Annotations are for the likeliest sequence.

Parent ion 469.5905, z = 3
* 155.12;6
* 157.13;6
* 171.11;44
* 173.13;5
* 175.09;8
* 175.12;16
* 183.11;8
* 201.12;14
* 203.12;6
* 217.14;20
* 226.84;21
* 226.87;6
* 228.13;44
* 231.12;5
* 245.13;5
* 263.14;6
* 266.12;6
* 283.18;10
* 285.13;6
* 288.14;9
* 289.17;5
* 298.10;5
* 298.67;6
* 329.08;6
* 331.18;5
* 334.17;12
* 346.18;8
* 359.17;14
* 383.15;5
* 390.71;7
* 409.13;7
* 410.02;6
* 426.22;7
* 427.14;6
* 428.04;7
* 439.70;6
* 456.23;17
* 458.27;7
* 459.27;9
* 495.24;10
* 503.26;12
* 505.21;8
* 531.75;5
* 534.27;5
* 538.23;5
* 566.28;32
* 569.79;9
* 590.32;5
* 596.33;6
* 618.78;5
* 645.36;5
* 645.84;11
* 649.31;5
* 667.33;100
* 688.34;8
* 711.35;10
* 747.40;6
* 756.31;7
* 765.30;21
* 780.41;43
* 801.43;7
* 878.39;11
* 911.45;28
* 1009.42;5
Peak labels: {"y4": 503.26, "y6 +NA": 688.34, "y7 +I": 801.43, "y11(2+)": 590.32, "b2 +VQ": 228.13, "y12-17(2+)": 645.84}
What it could be: {"VQAGHLINAPMQK": 0.90}
Mods: none
Calculated monoisotopic mass: 1405.7500 Da
Share of listed intensity explained: 12%
Backbone bonds with an ion: 4 of 12
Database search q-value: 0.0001
Protein match: Zinc import ATP-binding protein ZnuC (znuC, P0A9X3)
Residues: 108-120
Observed mass: 1405.750 Da
Order taken from the database: V1-Q2, A3-L6, N8-A9, P10-K13

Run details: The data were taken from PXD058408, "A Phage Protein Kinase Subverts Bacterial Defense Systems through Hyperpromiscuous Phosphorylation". The sample comes from Escherichia coli. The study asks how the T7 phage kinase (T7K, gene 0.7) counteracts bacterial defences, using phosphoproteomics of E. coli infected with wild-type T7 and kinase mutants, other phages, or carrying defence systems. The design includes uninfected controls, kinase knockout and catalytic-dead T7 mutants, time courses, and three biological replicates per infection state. Conditions of this sample: material: cells. Digested with trypsin. Fragmentation mode: HCD.